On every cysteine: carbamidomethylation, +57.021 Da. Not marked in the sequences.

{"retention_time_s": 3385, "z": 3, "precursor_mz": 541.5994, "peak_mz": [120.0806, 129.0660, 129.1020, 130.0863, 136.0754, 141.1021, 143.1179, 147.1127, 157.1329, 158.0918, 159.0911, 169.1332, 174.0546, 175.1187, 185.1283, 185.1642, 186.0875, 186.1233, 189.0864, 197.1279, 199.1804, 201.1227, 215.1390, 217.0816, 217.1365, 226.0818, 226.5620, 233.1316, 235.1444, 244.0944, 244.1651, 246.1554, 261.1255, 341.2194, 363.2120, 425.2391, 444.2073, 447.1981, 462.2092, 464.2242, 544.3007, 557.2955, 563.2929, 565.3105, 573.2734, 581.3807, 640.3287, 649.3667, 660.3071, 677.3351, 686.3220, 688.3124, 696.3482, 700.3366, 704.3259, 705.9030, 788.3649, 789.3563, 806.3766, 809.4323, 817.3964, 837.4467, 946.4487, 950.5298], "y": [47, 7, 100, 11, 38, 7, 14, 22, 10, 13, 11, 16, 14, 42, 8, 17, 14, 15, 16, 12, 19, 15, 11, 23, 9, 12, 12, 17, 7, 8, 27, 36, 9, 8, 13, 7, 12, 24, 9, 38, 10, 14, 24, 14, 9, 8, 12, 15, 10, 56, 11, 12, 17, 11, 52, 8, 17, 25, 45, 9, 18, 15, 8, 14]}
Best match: M[+15.9949]LKEEGIENVW[+31.9898]AR
Confidence: 90%
Runners-up: nothing close
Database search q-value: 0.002
Species: Fervidobacterium pennivorans
Precursor neutral mass: 1621.776 Da
Order not fixed by the main ion series: M1-L2, K3-G6
Ions assigned:
677.3351 y(5)
704.3259 b(6)
806.3766 y(6)
175.1187 y(1)
464.2242 y(3)
246.1554 y(2)
789.3563 y(6)-NH3
563.2929 y(4)
447.1981 y(3)-NH3
788.3649 y(6)-H2O
233.1316 a(2)
158.0918 y(1)-NH3
197.1279 b(2)-CH4SO
444.2073 KEEG internal
640.3287 b(6)-CH4SO
686.3220 b(6)-H2O
159.0911 immonium W
660.3071 y(5)-NH3
261.1255 b(2)
946.4487 b(8)

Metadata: Sample source (organism): Fervidobacterium pennivorans DSM 9078. Recorded for this sample: strain: DSM 9078; genome: CP003260. The digestion used trypsin. Which instrument? Orbitrap Exploris 480.